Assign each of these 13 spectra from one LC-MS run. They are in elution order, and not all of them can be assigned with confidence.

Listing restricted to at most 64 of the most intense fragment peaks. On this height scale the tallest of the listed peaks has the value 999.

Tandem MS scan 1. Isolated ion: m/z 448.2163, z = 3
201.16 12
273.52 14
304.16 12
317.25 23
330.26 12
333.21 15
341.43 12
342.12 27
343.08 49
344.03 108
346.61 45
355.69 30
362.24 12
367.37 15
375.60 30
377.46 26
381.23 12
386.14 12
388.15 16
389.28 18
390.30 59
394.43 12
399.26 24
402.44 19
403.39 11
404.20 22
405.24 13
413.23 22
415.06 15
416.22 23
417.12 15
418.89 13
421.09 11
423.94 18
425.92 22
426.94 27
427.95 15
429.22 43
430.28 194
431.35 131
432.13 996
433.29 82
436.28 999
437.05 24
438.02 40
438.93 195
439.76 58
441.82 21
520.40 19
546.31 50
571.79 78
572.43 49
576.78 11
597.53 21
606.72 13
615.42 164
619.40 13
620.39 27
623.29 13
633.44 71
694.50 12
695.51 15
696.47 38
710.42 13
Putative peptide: unknown
Measured neutral mass: 1341.627 Da

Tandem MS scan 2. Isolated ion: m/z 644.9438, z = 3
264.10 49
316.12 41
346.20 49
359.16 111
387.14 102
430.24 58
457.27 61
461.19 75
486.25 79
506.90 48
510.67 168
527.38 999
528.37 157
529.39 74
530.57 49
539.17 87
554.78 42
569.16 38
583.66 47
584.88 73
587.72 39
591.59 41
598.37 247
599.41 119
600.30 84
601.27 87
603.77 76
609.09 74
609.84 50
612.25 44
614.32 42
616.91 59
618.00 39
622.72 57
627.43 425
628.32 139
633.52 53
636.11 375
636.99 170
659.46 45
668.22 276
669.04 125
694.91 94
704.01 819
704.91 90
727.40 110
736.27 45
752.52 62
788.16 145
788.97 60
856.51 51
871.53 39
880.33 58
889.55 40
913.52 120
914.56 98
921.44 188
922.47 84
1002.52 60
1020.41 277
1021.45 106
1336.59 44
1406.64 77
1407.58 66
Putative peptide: M[Oxidation]SQEDEGGAVGEEAPAPSR
Confidence: 99%
Precursor error: -3.7 ppm
Matched intensity: 60%
Cleavages seen: 9 of 18
Measured neutral mass: 1931.810 Da
Ion assignments: 359.16 [y3+], 430.24 [y4+], 527.38 [y5+], 598.37 [y6+], 727.40 [y7+], 856.51 [y8+], 913.52 [y9+], 457.27 [y9++], 506.90 [y10++], 736.27 [b6+], 921.44 [b9+], 461.19 [b9++], 1020.41 [b10+], 510.67 [b10++], 539.17 [b11++], 603.77 [b12++], 668.22 [b13++], 1406.64 [b14+], 704.01 [b14++], 752.52 [b15++], 788.16 [b16++], 346.20 [b3-NH3+], 659.46 [b13-H2O++], 694.91 [b14-H2O++], 528.37 [y5+ isotope], 922.47 [b9+ isotope], 1021.45 [b10+ isotope], 1407.58 [b14+ isotope]

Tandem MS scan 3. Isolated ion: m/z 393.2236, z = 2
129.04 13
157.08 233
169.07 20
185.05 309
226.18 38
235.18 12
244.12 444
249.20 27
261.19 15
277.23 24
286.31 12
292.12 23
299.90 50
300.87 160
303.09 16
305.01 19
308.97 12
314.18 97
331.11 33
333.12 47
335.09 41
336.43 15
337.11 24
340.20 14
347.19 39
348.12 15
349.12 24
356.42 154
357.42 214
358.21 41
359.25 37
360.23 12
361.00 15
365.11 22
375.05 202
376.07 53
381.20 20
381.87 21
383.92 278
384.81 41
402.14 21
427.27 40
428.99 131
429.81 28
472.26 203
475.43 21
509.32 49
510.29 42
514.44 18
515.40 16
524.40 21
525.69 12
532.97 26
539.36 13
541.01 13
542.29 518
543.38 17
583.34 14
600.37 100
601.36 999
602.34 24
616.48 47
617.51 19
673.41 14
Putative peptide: ALEIDPK
Confidence: 85%
Alternatives: ALELDPK [10%]
I/L variants: identical fragment masses.
Precursor error: -0.5 ppm
Matched intensity: 55%
Cleavages seen: 4 of 6
Measured neutral mass: 784.433 Da
Ion assignments for the first candidate: 244.12 [y2+], 472.26 [y4+], 601.36 [y5+], 185.05 [b2+], 314.18 [b3+], 427.27 [b4+], 542.29 [b5+], 226.18 [y2-H2O+], 157.08 [a2+], 543.38 [b5+ isotope], 602.34 [y5+ isotope]

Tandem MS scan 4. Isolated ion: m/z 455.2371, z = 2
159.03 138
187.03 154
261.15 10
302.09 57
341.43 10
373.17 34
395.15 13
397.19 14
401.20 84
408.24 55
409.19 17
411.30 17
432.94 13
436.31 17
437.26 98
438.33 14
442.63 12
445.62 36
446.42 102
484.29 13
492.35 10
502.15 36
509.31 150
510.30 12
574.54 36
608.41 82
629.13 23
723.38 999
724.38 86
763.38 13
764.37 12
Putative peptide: SVDVTFNK
Confidence: 99%
Precursor error: -0.8 ppm
Matched intensity: 86%
Cleavages seen: 6 of 7
Measured neutral mass: 908.460 Da
Ion assignments: 261.15 [y2+], 408.24 [y3+], 509.31 [y4+], 608.41 [y5+], 723.38 [y6+], 187.03 [b2+], 302.09 [b3+], 401.20 [b4+], 502.15 [b5+], 763.38 [b7+], 159.03 [a2+], 373.17 [a4+], 446.42 [prec-H2O++], 409.19 [y3+ isotope], 510.30 [y4+ isotope], 724.38 [y6+ isotope]

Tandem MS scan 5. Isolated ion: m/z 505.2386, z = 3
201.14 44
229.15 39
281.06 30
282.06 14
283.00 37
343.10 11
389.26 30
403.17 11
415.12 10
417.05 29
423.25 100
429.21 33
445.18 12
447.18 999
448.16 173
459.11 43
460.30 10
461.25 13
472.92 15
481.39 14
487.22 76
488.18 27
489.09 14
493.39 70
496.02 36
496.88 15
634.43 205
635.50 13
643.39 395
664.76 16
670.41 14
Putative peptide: DLPLNYQTQM[Oxidation]M[Oxidation]K
Confidence: 90%
Precursor error: -0.8 ppm
Matched intensity: 27%
Cleavages seen: 1 of 11
Measured neutral mass: 1512.694 Da
Ion assignments: 643.39 [y10++], 229.15 [b2+], 634.43 [y10-H2O++], 201.14 [a2+]

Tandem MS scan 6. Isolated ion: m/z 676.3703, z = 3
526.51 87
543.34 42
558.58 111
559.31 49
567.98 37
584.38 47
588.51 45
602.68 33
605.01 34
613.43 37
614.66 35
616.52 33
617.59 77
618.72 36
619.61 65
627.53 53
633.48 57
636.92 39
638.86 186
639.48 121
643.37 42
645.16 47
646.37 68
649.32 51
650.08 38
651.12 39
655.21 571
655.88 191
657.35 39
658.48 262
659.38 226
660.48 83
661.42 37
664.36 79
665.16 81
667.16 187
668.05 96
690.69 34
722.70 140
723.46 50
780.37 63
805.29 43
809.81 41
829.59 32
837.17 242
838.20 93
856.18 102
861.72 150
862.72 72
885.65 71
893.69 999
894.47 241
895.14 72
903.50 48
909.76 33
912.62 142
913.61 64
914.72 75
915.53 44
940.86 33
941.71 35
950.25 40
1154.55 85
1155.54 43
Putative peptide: IKLNDNVDIVGM[Oxidation]RPEIGK
Confidence: 99%
Precursor error: +0.5 ppm
Matched intensity: 36%
Cleavages seen: 7 of 17
Measured neutral mass: 2026.089 Da
Ion assignments: 543.34 [y5+], 903.50 [y8+], 722.70 [y13++], 837.17 [y15++], 893.69 [y16++], 638.86 [y17+++], 584.38 [b5+], 856.18 [b15++], 655.88 [b12-H2O++], 558.58 [y10++ or y15+++], 665.16 [b12++ or y12++], 912.62 [b16++ or b8+]

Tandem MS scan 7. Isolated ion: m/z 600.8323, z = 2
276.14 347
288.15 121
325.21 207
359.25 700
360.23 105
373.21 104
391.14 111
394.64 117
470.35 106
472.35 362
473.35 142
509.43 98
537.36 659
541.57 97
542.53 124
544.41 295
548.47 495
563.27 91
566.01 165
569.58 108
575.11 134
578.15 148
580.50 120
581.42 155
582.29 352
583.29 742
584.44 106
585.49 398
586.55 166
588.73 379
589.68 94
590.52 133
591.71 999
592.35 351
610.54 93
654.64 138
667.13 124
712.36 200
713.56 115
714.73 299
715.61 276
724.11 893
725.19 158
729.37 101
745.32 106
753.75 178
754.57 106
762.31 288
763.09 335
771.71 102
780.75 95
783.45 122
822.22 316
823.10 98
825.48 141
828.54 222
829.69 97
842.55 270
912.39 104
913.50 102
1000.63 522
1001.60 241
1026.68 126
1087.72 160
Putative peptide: LSGDNELIAIR
Confidence: 99%
Precursor error: -0.8 ppm
Matched intensity: 37%
Cleavages seen: 8 of 10
Measured neutral mass: 1199.650 Da
Ion assignments: 288.15 [y2+], 359.25 [y3+], 472.35 [y4+], 585.49 [y5+], 828.54 [y7+], 1000.63 [y9+], 1087.72 [y10+], 544.41 [y10++], 373.21 [b4+], 729.37 [b7+], 842.55 [b8+], 1026.68 [b10+], 470.35 [b5-NH3+], 712.36 [b7-NH3+], 825.48 [b8-NH3+], 591.71 [prec-H2O++], 360.23 [y3+ isotope], 473.35 [y4+ isotope], 586.55 [y5+ isotope], 829.69 [y7+ isotope], 1001.60 [y9+ isotope]

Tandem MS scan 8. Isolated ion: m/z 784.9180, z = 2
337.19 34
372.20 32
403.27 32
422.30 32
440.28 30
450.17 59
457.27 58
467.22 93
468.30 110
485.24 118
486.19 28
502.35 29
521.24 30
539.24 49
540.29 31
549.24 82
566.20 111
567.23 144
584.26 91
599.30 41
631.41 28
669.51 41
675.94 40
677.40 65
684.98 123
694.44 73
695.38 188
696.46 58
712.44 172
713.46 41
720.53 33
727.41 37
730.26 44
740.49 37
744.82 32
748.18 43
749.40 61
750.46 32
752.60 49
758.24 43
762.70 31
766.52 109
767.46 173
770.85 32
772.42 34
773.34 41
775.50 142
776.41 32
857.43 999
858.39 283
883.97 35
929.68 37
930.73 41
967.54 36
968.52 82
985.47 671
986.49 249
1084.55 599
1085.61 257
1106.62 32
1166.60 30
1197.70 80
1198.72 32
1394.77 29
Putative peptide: SIGNIVQPEEVVER
Confidence: 99%
Precursor error: +0.5 ppm
Matched intensity: 75%
Cleavages seen: 9 of 13
Measured neutral mass: 1567.821 Da
Ion assignments: 403.27 [y3+], 502.35 [y4+], 631.41 [y5+], 857.43 [y7+], 985.47 [y8+], 1084.55 [y9+], 1197.70 [y10+], 599.30 [y10++], 684.98 [y12++], 372.20 [b4+], 485.24 [b5+], 584.26 [b6+], 712.44 [b7+], 1166.60 [b11+], 1394.77 [b13+], 967.54 [y8-H2O+], 968.52 [y8-NH3+], 467.22 [b5-H2O+], 468.30 [b5-NH3+], 566.20 [b6-H2O+], 567.23 [b6-NH3+], 694.44 [b7-H2O+], 695.38 [b7-NH3+], 457.27 [a5+], 486.19 [b5+ isotope], 696.46 [b7-NH3+ isotope], 713.46 [b7+ isotope], 858.39 [y7+ isotope], 986.49 [y8+ isotope], 1085.61 [y9+ isotope], 1198.72 [y10+ isotope]

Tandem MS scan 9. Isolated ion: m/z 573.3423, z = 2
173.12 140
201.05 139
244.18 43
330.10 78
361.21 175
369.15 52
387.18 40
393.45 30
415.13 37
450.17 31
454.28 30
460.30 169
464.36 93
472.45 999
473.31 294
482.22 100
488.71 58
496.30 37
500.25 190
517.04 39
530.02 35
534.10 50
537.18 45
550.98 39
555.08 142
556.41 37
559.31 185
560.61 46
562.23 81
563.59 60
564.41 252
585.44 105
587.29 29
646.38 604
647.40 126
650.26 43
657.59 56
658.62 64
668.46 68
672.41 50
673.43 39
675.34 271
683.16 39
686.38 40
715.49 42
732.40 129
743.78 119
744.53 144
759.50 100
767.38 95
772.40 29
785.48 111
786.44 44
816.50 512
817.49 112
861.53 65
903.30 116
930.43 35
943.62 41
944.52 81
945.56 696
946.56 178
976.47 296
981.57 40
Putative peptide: SLEGLSVVTLK
Confidence: 99%
Precursor error: -0.3 ppm
Matched intensity: 53%
Cleavages seen: 7 of 10
Measured neutral mass: 1144.670 Da
Ion assignments: 361.21 [y3+], 460.30 [y4+], 559.31 [y5+], 646.38 [y6+], 759.50 [y7+], 816.50 [y8+], 945.56 [y9+], 201.05 [b2+], 330.10 [b3+], 387.18 [b4+], 500.25 [b5+], 587.29 [b6+], 686.38 [b7+], 785.48 [b8+], 464.36 [y9-H2O++], 369.15 [b4-H2O+], 482.22 [b5-H2O+], 668.46 [b7-H2O+], 767.38 [b8-H2O+], 981.57 [b10-H2O+], 173.12 [a2+], 564.41 [prec-H2O++], 647.40 [y6+ isotope], 786.44 [b8+ isotope], 817.49 [y8+ isotope], 946.56 [y9+ isotope]

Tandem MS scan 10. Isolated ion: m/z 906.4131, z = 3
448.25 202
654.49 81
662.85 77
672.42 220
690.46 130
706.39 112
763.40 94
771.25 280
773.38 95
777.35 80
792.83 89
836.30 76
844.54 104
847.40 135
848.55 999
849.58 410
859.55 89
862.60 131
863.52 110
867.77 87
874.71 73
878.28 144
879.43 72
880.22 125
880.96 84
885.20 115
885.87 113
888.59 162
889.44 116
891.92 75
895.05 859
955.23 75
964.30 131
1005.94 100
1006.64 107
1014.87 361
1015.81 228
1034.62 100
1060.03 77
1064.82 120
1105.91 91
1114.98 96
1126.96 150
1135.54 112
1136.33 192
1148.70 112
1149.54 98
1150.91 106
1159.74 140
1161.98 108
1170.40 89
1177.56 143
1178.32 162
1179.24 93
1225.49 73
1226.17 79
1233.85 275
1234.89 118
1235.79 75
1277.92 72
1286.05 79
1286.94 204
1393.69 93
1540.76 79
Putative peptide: M[Oxidation]TIQTVTADSIM[Oxidation]MNNEDNDITLSK
Confidence: 90%
Alternatives: M[Oxidation]TIQTVTADSIMM[Oxidation]NNEDNDITLSK [10%]
These differ only in where the modification sits.
Precursor error: -2.5 ppm
Matched intensity: 34%
Cleavages seen: 9 of 23
Measured neutral mass: 2716.217 Da
Ion assignments for the first candidate: 448.25 [y4+], 1034.62 [y9+], 1148.70 [y10+], 1393.69 [y12+], 1540.76 [y13+], 771.25 [y13++], 964.30 [y17++], 1014.87 [y18++], 1114.98 [y20++], 690.46 [b6+], 862.60 [b8+], 662.85 [b12++], 1135.54 [b20++], 888.59 [y8-NH3+], 955.23 [y17-H2O++], 1226.17 [y22-H2O++], 672.42 [b6-H2O+], 844.54 [b8-H2O+], 1159.74 [b11-H2O+], 1233.85 [b22-H2O++], 773.38 [b7-H2O+ or y7-NH3+], 889.44 [y8-NH3+ isotope], 1149.54 [y10+ isotope]

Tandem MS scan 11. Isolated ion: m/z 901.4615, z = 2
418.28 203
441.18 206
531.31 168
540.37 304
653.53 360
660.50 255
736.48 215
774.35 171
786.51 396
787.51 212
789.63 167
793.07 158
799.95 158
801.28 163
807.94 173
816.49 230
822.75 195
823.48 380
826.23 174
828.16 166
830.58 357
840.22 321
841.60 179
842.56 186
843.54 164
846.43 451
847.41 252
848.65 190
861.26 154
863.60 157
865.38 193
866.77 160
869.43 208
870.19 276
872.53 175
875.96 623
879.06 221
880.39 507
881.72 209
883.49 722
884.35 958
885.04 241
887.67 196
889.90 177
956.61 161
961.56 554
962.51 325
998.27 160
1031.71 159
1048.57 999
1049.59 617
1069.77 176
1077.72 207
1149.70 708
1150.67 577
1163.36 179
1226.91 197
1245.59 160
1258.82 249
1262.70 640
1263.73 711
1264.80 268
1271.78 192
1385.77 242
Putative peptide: LVDLVLTSDGEELENR
Confidence: 99%
Precursor error: -1.2 ppm
Matched intensity: 38%
Cleavages seen: 9 of 15
Measured neutral mass: 1800.908 Da
Ion assignments: 418.28 [y3+], 531.31 [y4+], 660.50 [y5+], 789.63 [y6+], 846.43 [y7+], 961.56 [y8+], 1048.57 [y9+], 1149.70 [y10+], 1262.70 [y11+], 540.37 [b5+], 653.53 [b6+], 841.60 [b8+], 956.61 [b9+], 1271.78 [b12+], 736.48 [b7-H2O+], 847.41 [y7+ isotope], 962.51 [y8+ isotope], 1049.59 [y9+ isotope], 1150.67 [y10+ isotope]

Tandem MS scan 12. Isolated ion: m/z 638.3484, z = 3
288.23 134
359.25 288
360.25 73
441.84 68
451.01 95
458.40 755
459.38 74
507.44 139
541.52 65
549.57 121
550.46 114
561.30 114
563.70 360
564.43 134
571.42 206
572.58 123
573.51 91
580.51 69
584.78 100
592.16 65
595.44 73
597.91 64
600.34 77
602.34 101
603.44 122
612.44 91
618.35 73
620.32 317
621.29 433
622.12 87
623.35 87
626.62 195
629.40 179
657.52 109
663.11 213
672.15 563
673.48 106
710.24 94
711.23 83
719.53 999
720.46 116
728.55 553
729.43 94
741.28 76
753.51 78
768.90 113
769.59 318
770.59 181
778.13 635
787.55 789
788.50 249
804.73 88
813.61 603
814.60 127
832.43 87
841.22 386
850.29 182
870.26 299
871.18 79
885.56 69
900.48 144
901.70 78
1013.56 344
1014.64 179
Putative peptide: TLAENAGLDQIDTLVALR
Confidence: 99%
Precursor error: -1.7 ppm
Matched intensity: 67%
Cleavages seen: 11 of 17
Measured neutral mass: 1912.023 Da
Ion assignments: 288.23 [y2+], 359.25 [y3+], 458.40 [y4+], 571.42 [y5+], 787.55 [y7+], 900.48 [y8+], 451.01 [y8++], 657.52 [y12++], 850.29 [y16++], 600.34 [b6+], 885.56 [b9+], 1013.56 [b10+], 507.44 [b10++], 563.70 [b11++], 621.29 [b12++], 672.15 [b13++], 728.55 [b14++], 778.13 [b15++], 813.61 [b16++], 870.26 [b17++], 753.51 [b8-NH3+], 612.44 [b12-H2O++], 663.11 [b13-H2O++], 719.53 [b14-H2O++], 768.90 [b15-H2O++], 360.25 [y3+ isotope], 459.38 [y4+ isotope], 788.50 [y7+ isotope], 1014.64 [b10+ isotope]

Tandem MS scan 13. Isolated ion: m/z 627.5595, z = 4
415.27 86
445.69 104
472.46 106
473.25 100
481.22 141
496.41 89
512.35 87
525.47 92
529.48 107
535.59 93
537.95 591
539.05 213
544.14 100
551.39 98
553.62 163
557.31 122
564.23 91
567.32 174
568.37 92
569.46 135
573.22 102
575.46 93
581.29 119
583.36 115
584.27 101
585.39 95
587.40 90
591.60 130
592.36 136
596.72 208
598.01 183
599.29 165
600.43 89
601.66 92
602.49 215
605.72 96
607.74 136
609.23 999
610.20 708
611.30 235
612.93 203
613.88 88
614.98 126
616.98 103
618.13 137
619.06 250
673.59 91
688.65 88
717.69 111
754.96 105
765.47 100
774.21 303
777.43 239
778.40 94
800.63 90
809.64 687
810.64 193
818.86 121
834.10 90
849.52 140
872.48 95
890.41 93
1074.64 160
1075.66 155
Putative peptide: VFTGDQELADDLEPQFVLDVEK
Confidence: 90%
Precursor error: -1.0 ppm
Matched intensity: 22%
Cleavages seen: 5 of 21
Measured neutral mass: 2506.209 Da
Ion assignments: 849.52 [y7+], 1074.64 [y9+], 537.95 [y9++], 774.21 [y13++], 809.64 [y14++], 777.43 [b7+], 890.41 [b8+], 872.48 [b8-H2O+], 778.40 [b7+ isotope]

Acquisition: Metaproteomics of a methanogenic limonene-degrading enrichment culture containing Methanosaeta and the Omnitrophica (OP3) epibiont Candidatus Velamenicoccus archaeovorus, to study its predatory metabolism. Two replicate cultures were split by differential centrifugation into three cell fractions (10kS cells, 100S aggregates, 100S cells), each separated by SDS-PAGE into 10 gel slices. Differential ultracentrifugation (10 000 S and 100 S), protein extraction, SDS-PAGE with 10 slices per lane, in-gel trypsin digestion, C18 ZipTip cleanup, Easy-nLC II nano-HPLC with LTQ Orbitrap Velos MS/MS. Conditions of this sample: run type: fraction series; organism: Methanosaeta and Candidatus Velamenicoccus archaeovorus (enrichment culture); material: cells; medium: methanogenic medium with limonene as carbon source; fraction: gel slice 02. Enzyme used for proteolysis: trypsin. Fragmentation by CID; spectra measured on LTQ Orbitrap Velos. MS2 resolution: low (0.5 m/z tolerance).